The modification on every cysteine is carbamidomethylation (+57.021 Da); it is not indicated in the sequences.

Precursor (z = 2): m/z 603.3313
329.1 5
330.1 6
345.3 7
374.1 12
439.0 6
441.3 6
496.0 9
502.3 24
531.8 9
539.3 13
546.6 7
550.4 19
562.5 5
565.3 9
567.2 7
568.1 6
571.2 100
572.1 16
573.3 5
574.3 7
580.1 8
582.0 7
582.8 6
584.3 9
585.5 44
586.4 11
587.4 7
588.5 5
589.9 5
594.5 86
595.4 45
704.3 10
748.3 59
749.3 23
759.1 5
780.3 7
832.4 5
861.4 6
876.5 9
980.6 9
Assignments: 374.1 y3 | 502.3 y4 | 748.3 y6 | 876.5 y7 | 496.0 y8++ | 531.8 y9++ | 330.1 b4 | 704.3 b7 | 832.4 b8 | 584.3 y5-NH3 | 441.3 b5-NH3 | 594.5 parent-H2O++ | 749.3 y6 M+1
Peptide: GSANKFVQAQR - 0.99
Elemental formula: C51H84N18O16 | Theoretical neutral mass: 1204.6313 Da | Precursor error: +13.9 ppm | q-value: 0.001 | Residues whose order the peaks leave open: G1-S2, F6-V7, A9-R11

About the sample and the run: The sample: organism: Azotobacter chroococcum; strain: NCIMB 8003; material: cells. The digest was prepared with trypsin. Setup: Orbitrap Fusion, CID. MS2 resolution: low (0.5 m/z tolerance).